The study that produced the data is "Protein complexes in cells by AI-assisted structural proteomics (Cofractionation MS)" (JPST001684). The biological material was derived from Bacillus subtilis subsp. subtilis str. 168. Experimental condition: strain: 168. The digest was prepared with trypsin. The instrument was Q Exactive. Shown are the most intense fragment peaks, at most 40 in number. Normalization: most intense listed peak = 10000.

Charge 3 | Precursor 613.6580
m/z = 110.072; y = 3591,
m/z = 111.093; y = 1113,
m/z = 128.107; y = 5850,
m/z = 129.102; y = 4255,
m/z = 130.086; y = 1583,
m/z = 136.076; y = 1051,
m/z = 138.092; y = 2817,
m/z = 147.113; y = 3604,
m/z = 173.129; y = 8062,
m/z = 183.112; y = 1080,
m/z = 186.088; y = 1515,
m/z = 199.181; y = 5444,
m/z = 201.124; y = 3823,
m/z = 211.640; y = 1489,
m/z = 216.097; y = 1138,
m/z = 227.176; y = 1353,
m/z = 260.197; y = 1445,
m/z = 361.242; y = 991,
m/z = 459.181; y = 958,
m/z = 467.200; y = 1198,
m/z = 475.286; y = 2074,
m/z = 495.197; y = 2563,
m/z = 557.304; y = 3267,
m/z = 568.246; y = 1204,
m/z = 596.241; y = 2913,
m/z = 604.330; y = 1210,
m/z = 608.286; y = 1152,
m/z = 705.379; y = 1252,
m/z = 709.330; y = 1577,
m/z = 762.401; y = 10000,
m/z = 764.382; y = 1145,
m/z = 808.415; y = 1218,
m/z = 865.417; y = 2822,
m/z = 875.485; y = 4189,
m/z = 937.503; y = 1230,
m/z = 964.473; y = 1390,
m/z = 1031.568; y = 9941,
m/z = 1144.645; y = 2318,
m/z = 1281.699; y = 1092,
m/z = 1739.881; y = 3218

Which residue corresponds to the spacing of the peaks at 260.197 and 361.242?
The two peaks differ by 101.045; this matches threonine (T), residue mass 101.048.

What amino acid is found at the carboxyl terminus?
That is lysine (K).

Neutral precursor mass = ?
That works out to 1837.952 Da: (m/z − 1.00728) × 3.

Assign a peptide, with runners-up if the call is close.
* VTDNQHIGVIGTENTIK 99%

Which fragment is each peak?
110.072 imm. H, 129.102 y1-H2O, 130.086 y1-NH3, 147.113 y1, 173.129 a2, 183.112 b2-H2O, 201.124 b2, 216.097 internal NT, 260.197 y2, 361.242 y3, 459.181 internal TDNQ, 475.286 y4, 495.197 internal DNQH, 604.330 y5, 705.379 y6, 762.401 y7, 865.417 b8, 875.485 y8, 964.473 b9, 1031.568 y10, 1144.645 y11, 1281.699 y12, 1739.881 y16

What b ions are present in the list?
b2, b8 and b9.

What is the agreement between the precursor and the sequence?
The calculated m/z is 613.6584, so the error is -0.7 ppm.

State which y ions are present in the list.
y1, y2, y3, y4, y5, y6, y7, y8, y10, y11, y12 and y16.